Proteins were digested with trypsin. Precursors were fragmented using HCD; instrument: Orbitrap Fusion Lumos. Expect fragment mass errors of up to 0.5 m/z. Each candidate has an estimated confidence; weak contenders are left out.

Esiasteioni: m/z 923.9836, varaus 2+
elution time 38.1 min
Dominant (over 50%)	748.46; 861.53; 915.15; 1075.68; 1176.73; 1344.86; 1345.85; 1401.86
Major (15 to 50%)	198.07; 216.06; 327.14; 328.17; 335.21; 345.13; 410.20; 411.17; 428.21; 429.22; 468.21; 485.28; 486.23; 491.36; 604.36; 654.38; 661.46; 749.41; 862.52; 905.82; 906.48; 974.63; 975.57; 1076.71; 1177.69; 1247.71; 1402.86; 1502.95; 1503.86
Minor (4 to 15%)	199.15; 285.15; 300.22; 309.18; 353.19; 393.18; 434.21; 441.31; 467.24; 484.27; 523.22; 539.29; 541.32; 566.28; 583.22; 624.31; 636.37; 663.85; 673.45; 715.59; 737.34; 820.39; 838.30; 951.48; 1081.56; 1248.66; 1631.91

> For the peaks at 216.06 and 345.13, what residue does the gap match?
The match is glutamate (E): gap 129.07, residue mass 129.04.

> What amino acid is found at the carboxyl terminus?
That is lysine (K).

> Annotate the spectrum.
m/z 198.07: b2-H2O
m/z 216.06: b2
m/z 327.14: b3-H2O
m/z 335.21: y3
m/z 345.13: b3
m/z 428.21: b4-H2O
m/z 434.21: y4
m/z 485.28: b5-H2O
m/z 491.36: y5
m/z 583.22: b6-NH3
m/z 604.36: y6
m/z 654.38: b7-NH3
m/z 661.46: y7
m/z 748.46: y8
m/z 749.41: y8 iso1
m/z 861.53: y9
m/z 862.52: y9 iso1
m/z 915.15: prec-H2O^2
m/z 974.63: y10
m/z 975.57: y10 iso1
m/z 1075.68: y11
m/z 1076.71: y11 iso1
m/z 1081.56: b11-H2O
m/z 1176.73: y12
m/z 1177.69: y12 iso1
m/z 1247.71: y13
m/z 1248.66: y13 iso1
m/z 1344.86: y14
m/z 1345.85: y14 iso1
m/z 1401.86: y15
m/z 1402.86: y15 iso1
m/z 1502.95: y16
m/z 1503.86: y16 iso1
m/z 1631.91: y17

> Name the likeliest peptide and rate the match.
{"QSETGPATTIISGLGVGMK": "99%"}